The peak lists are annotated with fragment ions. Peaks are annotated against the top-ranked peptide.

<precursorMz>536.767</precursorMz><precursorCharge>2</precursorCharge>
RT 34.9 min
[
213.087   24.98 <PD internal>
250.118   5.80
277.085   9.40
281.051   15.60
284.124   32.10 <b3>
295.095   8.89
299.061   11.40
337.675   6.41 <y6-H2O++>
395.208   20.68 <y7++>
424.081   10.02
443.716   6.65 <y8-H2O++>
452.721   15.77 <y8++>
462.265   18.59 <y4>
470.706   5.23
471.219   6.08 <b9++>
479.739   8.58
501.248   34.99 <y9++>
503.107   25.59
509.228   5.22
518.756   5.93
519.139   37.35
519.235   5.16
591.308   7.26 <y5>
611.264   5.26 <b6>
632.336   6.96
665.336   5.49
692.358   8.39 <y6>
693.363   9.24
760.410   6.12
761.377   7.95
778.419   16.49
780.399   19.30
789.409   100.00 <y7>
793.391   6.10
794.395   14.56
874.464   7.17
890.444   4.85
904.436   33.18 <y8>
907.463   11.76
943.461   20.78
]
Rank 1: APDPTESRSL
Confidence: 0.99
Modifications: none; Chemical formula: C44H73N13O18; Monoisotopic mass: 1071.5197 Da; Matched intensity: 52%; Bonds covered: 7 of 9; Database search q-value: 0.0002; Source protein: Protein FAM222B (FAM222B, Q8WU58); Residues: 545-554; Organism: Homo sapiens; Residues whose order the peaks leave open: S7-S9
Further peaks fit a co-eluting peptide: QAHNLTIEM[Oxidation]/2 at m/z 536.76, with 295.095 = y2, 509.228 = y4, 665.336 = b6, 778.419 = b7, 907.463 = b8

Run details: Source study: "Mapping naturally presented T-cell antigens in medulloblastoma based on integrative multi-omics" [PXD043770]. Material from Homo sapiens was analysed. Sample conditions: material: brain tumor tissue; clinical group: medulloblastoma; extract: HLA class I immunoprecipitation (W6/32). Which protease was used? None; the peptides were measured undigested. Instrument used: Orbitrap Fusion Lumos. Fragmentation used: CID.